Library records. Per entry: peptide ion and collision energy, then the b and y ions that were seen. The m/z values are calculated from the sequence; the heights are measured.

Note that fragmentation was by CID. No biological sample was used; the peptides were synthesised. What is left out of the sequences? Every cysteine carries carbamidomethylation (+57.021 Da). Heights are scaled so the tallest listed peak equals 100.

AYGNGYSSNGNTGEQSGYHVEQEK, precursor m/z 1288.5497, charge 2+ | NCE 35
1171.499 Th / 100 = y22++
1076.501 Th / 62 = y9+
769.384 Th / 56 = y6+
1390.623 Th / 49 = y12+
1662.735 Th / 46 = y15+
1491.671 Th / 44 = y13+
989.469 Th / 40 = y8+
1950.842 Th / 40 = y18+
533.257 Th / 35 = y4+
1085.967 Th / 35 = y20++
1863.810 Th / 33 = y17+
632.325 Th / 28 = y5+
1086.946 Th / 28 = b21++
1204.559 Th / 28 = y10+
975.925 Th / 22 = y18++
1776.778 Th / 21 = y16+
932.447 Th / 19 = y7+
1186.476 Th / 19 = b12+
1142.989 Th / 17 = y21++
914.364 Th / 14 = b9+
1605.714 Th / 14 = y14+
1372.540 Th / 12 = b14+
1944.774 Th / 12 = b19+
1500.599 Th / 11 = b15+
1150.976 Th / 10 = b22++
1644.652 Th / 8 = b17+
1022.425 Th / 7 = b20++
1243.497 Th / 7 = b13+
1587.631 Th / 7 = b16+
695.815 Th / 6 = y12++
888.893 Th / 6 = y16++
1333.602 Th / 6 = y11+
404.214 Th / 4 = y3+
626.257 Th / 4 = b6+
803.361 Th / 4 = y14++
831.871 Th / 4 = y15++
971.385 Th / 4 = b10+
972.891 Th / 4 = b19++
713.289 Th / 3 = b7+
1215.497 Th / 3 = b23++
1807.715 Th / 3 = b18+
746.339 Th / 1 = y13++

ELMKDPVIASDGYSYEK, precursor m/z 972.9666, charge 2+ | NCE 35
1328.637 Th / 100 = y12+
1019.432 Th / 54 = y9+
746.336 Th / 37 = y6+
1443.664 Th / 34 = y13+
908.445 Th / 24 = y16++
617.296 Th / 23 = b5+
1132.516 Th / 22 = y10+
851.903 Th / 19 = y15++
926.502 Th / 19 = b8+
948.395 Th / 19 = y8+
786.383 Th / 17 = y14++
1199.598 Th / 16 = b11+
813.417 Th / 14 = b7+
600.302 Th / 12 = b11++
861.362 Th / 8 = y7+
1231.584 Th / 7 = y11+
997.539 Th / 6 = b9+
1419.682 Th / 6 = b13+
526.251 Th / 5 = y4+
714.349 Th / 5 = b6+
722.336 Th / 5 = y13++
502.269 Th / 4 = b4+
510.219 Th / 4 = y9++
899.914 Th / 4 = b16++
374.174 Th / 3 = b3+
710.345 Th / 3 = b13++
1084.571 Th / 3 = b10+
1571.759 Th / 3 = y14+
439.219 Th / 2 = y3+
689.314 Th / 2 = y5+
753.861 Th / 2 = b14++
1506.714 Th / 2 = b14+
1669.778 Th / 2 = b15+
1798.820 Th / 2 = b16+
474.701 Th / 1 = y8++
835.393 Th / 1 = b15++

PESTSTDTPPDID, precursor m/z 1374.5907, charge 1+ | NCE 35
556.261 Th / 100 = y5+
1241.553 Th / 53 = b12+
1128.469 Th / 44 = b11+
718.289 Th / 25 = b7+
657.309 Th / 23 = y6+
819.337 Th / 22 = b8+
1148.495 Th / 7 = y11+
873.384 Th / 5 = y8+
916.389 Th / 5 = b9+
459.209 Th / 3 = y4+
502.214 Th / 2 = b5+
772.336 Th / 1 = y7+

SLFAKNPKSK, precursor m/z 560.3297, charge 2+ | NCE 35
460.272 Th / 100 = y8++
772.468 Th / 39 = y7+
919.536 Th / 33 = y8+
701.430 Th / 30 = y6+
573.336 Th / 28 = y5+
661.367 Th / 27 = b6+
459.293 Th / 26 = y4+
348.192 Th / 24 = b3+
886.515 Th / 16 = b8+
234.145 Th / 15 = y2+
419.229 Th / 15 = b4+
201.123 Th / 13 = b2+
487.277 Th / 13 = b9++
973.547 Th / 9 = b9+
516.814 Th / 8 = y9++
547.324 Th / 8 = b5+
386.737 Th / 6 = y7++
351.219 Th / 4 = y6++
362.240 Th / 4 = y3+
443.761 Th / 3 = b8++
758.420 Th / 2 = b7+

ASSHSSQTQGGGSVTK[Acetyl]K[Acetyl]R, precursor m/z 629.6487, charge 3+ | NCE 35
616.378 Th / 100 = y4+
515.330 Th / 31 = y3+
586.750 Th / 22 = b13++
487.275 Th / 21 = y9++
715.446 Th / 19 = y5+
345.224 Th / 18 = y2+
973.543 Th / 17 = y9+
771.861 Th / 16 = b16++
686.808 Th / 12 = b15++
308.692 Th / 11 = y4++
401.743 Th / 11 = y6++
543.234 Th / 11 = b12++
601.828 Th / 11 = y11++
914.396 Th / 11 = b9+
551.304 Th / 9 = y10++
802.478 Th / 9 = y6+
457.702 Th / 8 = b9++
458.764 Th / 8 = y8++
856.914 Th / 8 = b17++
358.227 Th / 7 = y5++
685.290 Th / 7 = b7+
786.338 Th / 7 = b8+
916.521 Th / 7 = y8+
430.253 Th / 6 = y7++
859.500 Th / 6 = y7+
486.212 Th / 5 = b10++
971.418 Th / 5 = b10+
557.231 Th / 4 = b6+
1028.439 Th / 4 = b11+
1085.461 Th / 4 = b12+
470.199 Th / 3 = b5+
514.723 Th / 3 = b11++
752.889 Th / 3 = y14++
383.167 Th / 2 = b4+
393.672 Th / 2 = b8++
1172.493 Th / 2 = b13+
1271.561 Th / 2 = b14+
258.169 Th / 1 = y3++
636.284 Th / 1 = b14++
665.857 Th / 1 = y12++

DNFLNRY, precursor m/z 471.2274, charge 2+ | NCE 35
452.225 Th / 100 = y3+
565.309 Th / 99 = y4+
712.378 Th / 68 = y5+
377.146 Th / 57 = b3+
230.077 Th / 54 = b2+
760.374 Th / 31 = b6+
182.081 Th / 23 = y1+
490.230 Th / 23 = b4+
356.692 Th / 17 = y5++
338.182 Th / 12 = y2+
380.690 Th / 10 = b6++
604.273 Th / 4 = b5+
413.714 Th / 2 = y6++

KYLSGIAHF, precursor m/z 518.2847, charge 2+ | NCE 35
435.745 Th / 100 = b8++
907.467 Th / 84 = y8+
744.404 Th / 59 = y7+
733.424 Th / 43 = b7+
631.320 Th / 34 = y6+
303.145 Th / 20 = y2+
374.182 Th / 14 = y3+
544.288 Th / 13 = y5+
662.387 Th / 12 = b6+
292.166 Th / 10 = b2+
405.250 Th / 10 = b3+
275.155 Th / 8 = b5++
870.483 Th / 7 = b8+
492.282 Th / 5 = b4+
487.266 Th / 3 = y4+
166.086 Th / 2 = y1+
549.303 Th / 1 = b5+

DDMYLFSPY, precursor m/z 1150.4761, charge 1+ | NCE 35
872.349 Th / 100 = b7+
785.317 Th / 28 = b6+
638.249 Th / 8 = b5+
626.318 Th / 4 = y5+
969.402 Th / 4 = b8+
525.165 Th / 2 = b4+
789.382 Th / 2 = y6+
513.234 Th / 1 = y4+

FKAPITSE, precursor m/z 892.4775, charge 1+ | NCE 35
546.277 Th / 100 = y5+
617.314 Th / 49 = y6+
745.409 Th / 27 = y7+
557.345 Th / 16 = b5+
658.392 Th / 16 = b6+
336.140 Th / 11 = y3+
347.208 Th / 2 = b3+
276.171 Th / 1 = b2+
444.261 Th / 1 = b4+

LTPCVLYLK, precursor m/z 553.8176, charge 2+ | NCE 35
446.752 Th / 100 = y7++
892.496 Th / 23 = y7+
215.139 Th / 6 = b2+
536.344 Th / 3 = y4+
423.260 Th / 2 = y3+
497.276 Th / 1 = y8++
684.375 Th / 1 = b6+

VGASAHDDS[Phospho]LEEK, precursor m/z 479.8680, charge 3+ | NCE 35
386.203 Th / 100 = b5+
669.764 Th / 41 = y12++
641.253 Th / 24 = y11++
605.735 Th / 8 = y10++
458.171 Th / 5 = y7++
460.661 Th / 5 = b9++
562.219 Th / 4 = y9++
581.724 Th / 4 = b11++
276.155 Th / 3 = y2+
377.162 Th / 3 = b8++
646.246 Th / 3 = b12++
157.097 Th / 2 = b2+
526.700 Th / 2 = y8++
638.289 Th / 2 = b7+
147.113 Th / 1 = y1+
228.134 Th / 1 = b3+
400.657 Th / 1 = y6++
405.198 Th / 1 = y3+

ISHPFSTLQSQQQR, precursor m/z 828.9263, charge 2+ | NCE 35
1319.670 Th / 100 = y11+
728.868 Th / 42 = y12++
660.339 Th / 29 = y11++
646.327 Th / 17 = y5+
1075.549 Th / 15 = y9+
338.182 Th / 14 = b3+
774.385 Th / 14 = y6+
1222.617 Th / 14 = y10+
772.384 Th / 11 = y13++
988.517 Th / 9 = y8+
1011.526 Th / 8 = b9+
887.469 Th / 7 = y7+
883.467 Th / 5 = b8+
431.236 Th / 4 = y3+
582.303 Th / 4 = b5+
770.383 Th / 4 = b7+
559.295 Th / 3 = y4+
1098.558 Th / 3 = b10+
1226.616 Th / 3 = b11+
303.178 Th / 2 = y2+
549.783 Th / 2 = b10++
611.812 Th / 2 = y10++
669.336 Th / 2 = b6+
741.870 Th / 2 = b13++
1354.675 Th / 2 = b12+
1482.734 Th / 2 = b13+
613.812 Th / 1 = b11++
677.841 Th / 1 = b12++

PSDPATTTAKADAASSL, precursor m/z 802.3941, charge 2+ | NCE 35
771.352 Th / 100 = b8+
693.331 Th / 93 = b15++
736.847 Th / 85 = b16++
1156.548 Th / 81 = b12+
1298.622 Th / 81 = b14+
670.304 Th / 78 = b7+
762.399 Th / 78 = y8+
1227.585 Th / 70 = b13+
842.389 Th / 67 = b9+
934.484 Th / 67 = y10+
649.815 Th / 63 = b14++
970.484 Th / 59 = b10+
833.436 Th / 52 = y9+
300.119 Th / 48 = b3+
1035.532 Th / 44 = y11+
614.296 Th / 41 = b13++
753.868 Th / 37 = y16++
1041.521 Th / 37 = b11+
569.257 Th / 33 = b6+
634.304 Th / 33 = y7+
710.352 Th / 33 = y15++
1136.579 Th / 30 = y12+
578.778 Th / 22 = b12++
1385.654 Th / 22 = b15+
448.240 Th / 19 = y5+
468.209 Th / 15 = b5+
563.267 Th / 15 = y6+
485.746 Th / 11 = b10++
306.166 Th / 7 = y3+
397.172 Th / 7 = b4+
518.269 Th / 7 = y11++
604.312 Th / 7 = y13++
377.203 Th / 4 = y4+

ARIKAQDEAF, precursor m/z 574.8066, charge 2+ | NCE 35
492.267 Th / 100 = b9++
469.325 Th / 75 = b4+
456.749 Th / 60 = b8++
783.447 Th / 54 = b7+
392.227 Th / 48 = b7++
540.362 Th / 33 = b5+
668.420 Th / 31 = b6+
228.146 Th / 21 = b2+
341.230 Th / 17 = b3+
237.123 Th / 12 = y2+
539.288 Th / 12 = y9++
912.490 Th / 12 = b8+
481.193 Th / 10 = y4+
461.237 Th / 8 = y8++
166.086 Th / 6 = y1+
609.251 Th / 6 = y5+
680.289 Th / 6 = y6+
921.468 Th / 6 = y8+
334.714 Th / 4 = b6++
366.166 Th / 4 = y3+
983.527 Th / 4 = b9+
270.684 Th / 2 = b5++